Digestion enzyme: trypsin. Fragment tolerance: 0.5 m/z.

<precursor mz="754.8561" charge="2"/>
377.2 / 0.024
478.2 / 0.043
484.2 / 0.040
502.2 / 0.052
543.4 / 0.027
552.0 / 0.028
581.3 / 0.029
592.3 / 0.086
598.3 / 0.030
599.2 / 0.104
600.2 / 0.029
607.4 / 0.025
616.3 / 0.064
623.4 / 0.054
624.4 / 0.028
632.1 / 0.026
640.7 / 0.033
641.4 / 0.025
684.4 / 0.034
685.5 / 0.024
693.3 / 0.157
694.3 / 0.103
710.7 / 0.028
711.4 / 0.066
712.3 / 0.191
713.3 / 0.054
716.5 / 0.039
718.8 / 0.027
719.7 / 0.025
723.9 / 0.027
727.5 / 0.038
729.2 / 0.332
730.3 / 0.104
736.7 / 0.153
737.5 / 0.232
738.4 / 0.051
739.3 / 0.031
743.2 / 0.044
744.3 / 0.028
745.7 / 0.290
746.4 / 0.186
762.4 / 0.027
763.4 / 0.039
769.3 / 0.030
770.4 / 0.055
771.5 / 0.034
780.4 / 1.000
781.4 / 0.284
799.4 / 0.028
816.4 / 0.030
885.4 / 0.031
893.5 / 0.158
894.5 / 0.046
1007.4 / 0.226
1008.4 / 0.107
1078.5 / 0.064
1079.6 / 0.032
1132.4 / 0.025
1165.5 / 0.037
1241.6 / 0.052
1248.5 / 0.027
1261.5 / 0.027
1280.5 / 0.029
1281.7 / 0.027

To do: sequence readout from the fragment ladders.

With m/z 754.8561 and charge 2+, the precursor has a neutral mass of 1507.698 Da.

y series | from C-terminus | start H2O + H+ (19.018):
y? 377.2: +358.2 = unidentified residues
y? 478.2: +101.0 = T
y? 592.3: +114.1 = N
y? 693.3: +101.0 = T
y? 780.4: +87.1 = S
y? 893.5: +113.1 = L/I
y? 1007.4: +113.9 = N
y? 1078.5: +71.1 = A
y? 1165.5: +87.0 = S
y? 1280.5: +115.0 = D
Intact peptide (MH+) less the final y ion: 228.2 = a gap that could be D + L/I, or E + V, or M + P, or N + N

b ions: N-terminus first, starting mass one proton (1.007):
b? 502.2: +501.2 = unidentified residues
b? 616.3: +114.1 = N
b? 729.2: +112.9 = L/I
b? 816.4: +87.2 = S
b? 1261.5: +445.1 = unidentified residues
The whole peptide (MH+ - H2O) lies 229.2 above the last b ion, matching a gap that could be D + N, or K/Q + T

Across the two ladders, b 1261.5 to the complement of y 377.2: 129.0 = E

That gives {228.2}DSANLSTNTE{229.2}; these steps do not settle the rest. Leu and Ile weigh the same, so both are written L.

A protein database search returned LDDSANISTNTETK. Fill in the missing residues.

- LD: calculated 228.111, observed 228.2
- TK: calculated 229.143, observed 229.2
The whole peptide comes to 1507.700 Da, against 1507.698 measured.

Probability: 99%
Fragment assignments:
780.4: y7+
729.2: b7+
745.7: p-H2O++
781.4: y7+ 13C
1007.4: y9+
712.3: b7-NH3+
893.5: y8+
693.3: y6+
1008.4: y9+ 13C
730.3: b7+ 13C
599.2: b6-NH3+
592.3: y5+
711.4: b7-H2O+
1078.5: y10+
616.3: b6+
713.3: b7-NH3+ 13C
502.2: b5+
894.5: y8+ 13C
478.2: y4+
484.2: b5-H2O+
763.4: y7-NH3+
1165.5: y11+
1079.6: y10+ 13C
598.3: b6-H2O+
816.4: b8+
1280.5: y12+
600.2: b6-NH3+ 13C
799.4: b8-NH3+
762.4: y7-H2O+
1281.7: y12+ 13C
1261.5: b12+
377.2: y3+